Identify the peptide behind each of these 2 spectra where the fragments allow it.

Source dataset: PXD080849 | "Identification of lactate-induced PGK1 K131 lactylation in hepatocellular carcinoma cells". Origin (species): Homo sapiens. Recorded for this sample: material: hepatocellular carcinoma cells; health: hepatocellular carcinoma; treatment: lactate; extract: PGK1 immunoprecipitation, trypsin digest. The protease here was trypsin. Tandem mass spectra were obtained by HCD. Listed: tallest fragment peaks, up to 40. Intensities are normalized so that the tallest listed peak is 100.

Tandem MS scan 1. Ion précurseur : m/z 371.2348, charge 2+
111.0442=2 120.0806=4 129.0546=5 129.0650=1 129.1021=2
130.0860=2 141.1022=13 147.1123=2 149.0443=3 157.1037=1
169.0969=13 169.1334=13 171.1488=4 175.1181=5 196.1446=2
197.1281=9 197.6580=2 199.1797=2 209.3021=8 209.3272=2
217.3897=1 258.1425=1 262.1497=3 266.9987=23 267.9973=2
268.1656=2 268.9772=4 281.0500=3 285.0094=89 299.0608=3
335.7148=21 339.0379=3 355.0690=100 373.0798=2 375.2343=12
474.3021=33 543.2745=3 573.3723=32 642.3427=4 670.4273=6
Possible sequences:
- APVVLSR: secure, 99%
Calculated mass: 740.4545 Da | Measured neutral mass: 740.455 Da
Peak labels:
474.3021	y4+
573.3723	y5+
335.7148	y6++
169.0969	b2+
141.1022	a2+
375.2343	y3+
670.4273	y6+
175.1181	y1+
262.1497	y2+
268.1656	b3+

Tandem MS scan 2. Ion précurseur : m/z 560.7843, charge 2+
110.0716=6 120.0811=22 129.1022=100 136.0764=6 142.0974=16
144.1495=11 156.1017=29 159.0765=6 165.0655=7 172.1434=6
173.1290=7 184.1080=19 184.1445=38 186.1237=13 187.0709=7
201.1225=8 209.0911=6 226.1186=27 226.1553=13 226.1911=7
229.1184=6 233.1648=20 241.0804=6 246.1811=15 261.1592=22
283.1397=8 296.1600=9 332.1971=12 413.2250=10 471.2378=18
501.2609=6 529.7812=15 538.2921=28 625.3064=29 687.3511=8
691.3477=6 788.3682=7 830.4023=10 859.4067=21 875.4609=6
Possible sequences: none found
Measured neutral mass: 1119.554 Da